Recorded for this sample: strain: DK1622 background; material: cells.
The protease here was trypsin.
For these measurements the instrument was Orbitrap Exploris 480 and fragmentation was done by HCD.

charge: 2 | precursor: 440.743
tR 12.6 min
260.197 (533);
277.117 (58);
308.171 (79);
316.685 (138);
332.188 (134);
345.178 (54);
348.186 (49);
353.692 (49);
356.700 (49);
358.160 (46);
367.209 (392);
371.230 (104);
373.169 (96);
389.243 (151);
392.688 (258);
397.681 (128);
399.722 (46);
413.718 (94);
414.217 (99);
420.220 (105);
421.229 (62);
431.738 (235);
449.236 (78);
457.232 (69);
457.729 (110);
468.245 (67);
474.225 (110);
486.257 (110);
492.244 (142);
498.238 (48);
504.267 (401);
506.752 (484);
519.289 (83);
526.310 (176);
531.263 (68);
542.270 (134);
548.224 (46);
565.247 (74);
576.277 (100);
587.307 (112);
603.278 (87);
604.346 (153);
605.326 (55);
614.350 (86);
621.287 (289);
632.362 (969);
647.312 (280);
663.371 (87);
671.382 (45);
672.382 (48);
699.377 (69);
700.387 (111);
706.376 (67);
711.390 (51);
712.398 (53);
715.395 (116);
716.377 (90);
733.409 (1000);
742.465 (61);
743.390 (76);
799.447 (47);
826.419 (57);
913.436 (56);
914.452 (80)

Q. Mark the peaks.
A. {"y2": 260.197, "y3": 389.243, "y4": 504.267, "y5": 632.362, "y5++": 316.685, "y6": 733.409, "y6++": 367.209, "b4": 492.244, "b5": 621.287, "y3-H2O": 371.230, "y4-H2O": 486.257, "y5-H2O": 614.350, "y5-NH3++": 308.171, "y6-H2O": 715.395, "y6-NH3": 716.377, "b5-H2O": 603.278, "precursor-H2O++": 431.738, "internal-TKD": 345.178, "internal-DEL": 358.160, "internal-KDE": 373.169}

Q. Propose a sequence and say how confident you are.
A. FTKDELK
Certainty: confident, 99%

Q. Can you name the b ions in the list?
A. b4 and b5.

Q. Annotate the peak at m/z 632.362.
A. It is y5 at m/z 632.362: the last 5 residues (KDELK), charge 1+.

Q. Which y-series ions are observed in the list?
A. y2, y3, y4, y5 and y6.

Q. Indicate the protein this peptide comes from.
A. D-alanine--D-alanine ligase (ddl, Q1D0T3), residues 8 to 14.